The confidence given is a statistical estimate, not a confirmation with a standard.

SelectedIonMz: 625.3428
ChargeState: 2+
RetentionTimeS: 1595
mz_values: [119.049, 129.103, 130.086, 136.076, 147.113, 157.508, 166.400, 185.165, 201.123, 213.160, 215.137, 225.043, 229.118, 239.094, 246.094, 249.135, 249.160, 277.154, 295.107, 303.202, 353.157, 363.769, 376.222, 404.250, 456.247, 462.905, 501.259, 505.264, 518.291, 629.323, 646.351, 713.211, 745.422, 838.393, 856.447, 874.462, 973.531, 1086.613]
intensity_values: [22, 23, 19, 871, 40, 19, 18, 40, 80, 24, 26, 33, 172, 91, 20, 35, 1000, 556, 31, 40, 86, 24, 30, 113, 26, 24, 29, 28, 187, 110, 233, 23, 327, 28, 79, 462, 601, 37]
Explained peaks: y1-H2O+ (129.103), y1-NH3+ (130.086), immonium Y (136.076), y1+ (147.113), int LV-CO (185.165), int VE-CO (201.123), int LV (213.160), int VE (229.118), a2+ (249.160), b2+ (277.154), y3+ (303.202), b3+ (376.222), y4+ (404.250), int VEVQ (456.247), b4+ (505.264), y5+ (518.291), y6-NH3+ (629.323), y6+ (646.351), y7+ (745.422), y8-H2O+ (856.447), y8+ (874.462), y9+ (973.531), y10+ (1086.613)
Assignment: YLVEVQNTGVK
Est. probability: 0.99
Mods: none
Theoretical neutral mass: 1248.6714 Da
Intensity explained: 91%
Cleavages seen: 9 of 10
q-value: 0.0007
Protein match: Copper transporter (CD630_12160, Q18B78)
Location: 227-237
Taxon: Clostridioides difficile
Neutral mass: 1248.671 Da

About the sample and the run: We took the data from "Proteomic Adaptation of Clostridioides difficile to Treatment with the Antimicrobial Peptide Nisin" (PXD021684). Taxon: Clostridioides difficile 630. Sample conditions: strain: 630Δerm; genotype: wild type; material: cells; medium: brain heart infusion; treatment: none (control, before nisin); time: 0 min; extract: membrane fraction; method: Q Exactive, top10 DDA. For digestion, trypsin was used. Fragmentation method: HCD.